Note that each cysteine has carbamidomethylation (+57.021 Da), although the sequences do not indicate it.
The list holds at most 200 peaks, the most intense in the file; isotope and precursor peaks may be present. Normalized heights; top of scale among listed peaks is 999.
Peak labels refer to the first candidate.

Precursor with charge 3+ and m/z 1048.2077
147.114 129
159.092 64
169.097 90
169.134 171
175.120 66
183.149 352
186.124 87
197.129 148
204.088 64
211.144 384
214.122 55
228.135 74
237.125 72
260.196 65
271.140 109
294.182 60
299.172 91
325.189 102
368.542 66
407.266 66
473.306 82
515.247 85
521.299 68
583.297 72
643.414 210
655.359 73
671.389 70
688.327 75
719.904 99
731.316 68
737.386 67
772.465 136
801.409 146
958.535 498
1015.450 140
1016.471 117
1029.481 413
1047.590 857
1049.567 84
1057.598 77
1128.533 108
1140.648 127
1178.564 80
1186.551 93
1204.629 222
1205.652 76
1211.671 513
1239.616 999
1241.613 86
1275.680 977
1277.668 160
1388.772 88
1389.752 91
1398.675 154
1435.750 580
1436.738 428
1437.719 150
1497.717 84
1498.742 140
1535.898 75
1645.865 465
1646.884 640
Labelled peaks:
m/z 175.120: y(1)
m/z 271.140: int(GVN)
m/z 294.182: int(PVP)
m/z 299.172: int(GQI)
m/z 407.266: int(VPIP)
m/z 515.247: y(9) 2+
m/z 1015.450: b(9)
m/z 1029.481: y(9)
m/z 1128.533: b(10)
m/z 1239.616: y(11)
m/z 1398.675: b(13)
m/z 1435.750: y(13)
m/z 1497.717: b(14)
m/z 1645.865: y(15)
Interpretation: YSHEVDVGQIGVNVPIPVPLPMFSFTGSR (probable)
Modified residues: none | Calculated mass: 3141.5957 Da | Bonds covered: 8 of 28 | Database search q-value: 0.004 | Protein's organism: Danio rerio | Measured neutral mass: 3141.601 Da

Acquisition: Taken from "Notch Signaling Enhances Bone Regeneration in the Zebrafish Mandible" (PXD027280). Biological source: Danio rerio. The sample: material: regenerating mandible tissue. Digestion was done with trypsin. Measurements were performed with Q Exactive HF as the instrument. Charge deconvolution was applied to those fragments whose charge was readable.